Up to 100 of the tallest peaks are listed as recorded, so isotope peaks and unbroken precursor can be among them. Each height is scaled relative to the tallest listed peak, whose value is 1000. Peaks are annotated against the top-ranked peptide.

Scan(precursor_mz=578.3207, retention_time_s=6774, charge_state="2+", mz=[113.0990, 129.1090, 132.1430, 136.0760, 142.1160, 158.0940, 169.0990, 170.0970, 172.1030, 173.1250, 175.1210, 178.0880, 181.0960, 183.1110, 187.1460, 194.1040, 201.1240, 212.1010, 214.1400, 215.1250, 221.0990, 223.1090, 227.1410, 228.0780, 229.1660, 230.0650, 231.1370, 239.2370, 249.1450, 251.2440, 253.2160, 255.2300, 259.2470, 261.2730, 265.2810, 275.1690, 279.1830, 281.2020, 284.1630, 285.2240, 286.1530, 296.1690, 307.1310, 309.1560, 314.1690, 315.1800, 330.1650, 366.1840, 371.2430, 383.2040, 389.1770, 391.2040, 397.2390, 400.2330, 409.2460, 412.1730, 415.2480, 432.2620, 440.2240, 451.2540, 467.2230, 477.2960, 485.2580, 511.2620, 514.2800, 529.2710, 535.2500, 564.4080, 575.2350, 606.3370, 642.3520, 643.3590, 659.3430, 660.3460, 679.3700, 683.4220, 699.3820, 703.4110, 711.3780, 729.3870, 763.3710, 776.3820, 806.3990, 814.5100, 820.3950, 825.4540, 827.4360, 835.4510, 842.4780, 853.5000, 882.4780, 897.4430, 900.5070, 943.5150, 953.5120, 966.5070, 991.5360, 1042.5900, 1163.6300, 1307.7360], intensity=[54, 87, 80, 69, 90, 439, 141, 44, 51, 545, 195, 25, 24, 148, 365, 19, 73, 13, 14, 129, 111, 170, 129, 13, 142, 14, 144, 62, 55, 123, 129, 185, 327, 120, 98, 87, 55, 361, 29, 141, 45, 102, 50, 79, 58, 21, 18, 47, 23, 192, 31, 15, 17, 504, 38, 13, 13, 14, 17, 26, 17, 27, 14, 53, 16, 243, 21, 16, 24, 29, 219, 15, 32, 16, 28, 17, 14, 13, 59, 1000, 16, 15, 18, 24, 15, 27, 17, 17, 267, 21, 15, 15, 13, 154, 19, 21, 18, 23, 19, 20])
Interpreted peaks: 175.1210 y1, 400.2330 y4, 529.2710 y5, 642.3520 y6, 729.3870 y7, 842.4780 y8, 943.5150 y9, 1042.5900 y10, 314.1690 b3, 514.2800 b5, 158.0940 y1-NH3, 286.1530 y3-NH3, 383.2040 y4-NH3, 511.2620 y5-H2O, 711.3780 y7-H2O, 825.4540 y8-NH3, 409.2460 b4-H2O, 835.4510 b8-H2O, 330.1650 internal-SLE, 132.1430 tag reporter, 643.3590 y6 iso1
Candidate: (ac)-AVTLSLEPAGR, 0.99
Mods: acetylation on the N-terminus | Chemical formula: C50H86N14O17 | Bonds covered: 8 of 10 | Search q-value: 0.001 | Order not fixed by the main ion series: P8-G10

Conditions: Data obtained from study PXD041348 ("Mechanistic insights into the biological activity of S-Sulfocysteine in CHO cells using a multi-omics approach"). Derived from Cricetulus griseus. Recorded for this sample: run type: fraction series; strain: CHO-K1 GS; material: cells; extract: tryptic peptides, high pH reversed-phase fraction; fraction: fraction 1. The sample was digested using trypsin. The mass spectrometer used for acquisition was timsTOF Pro.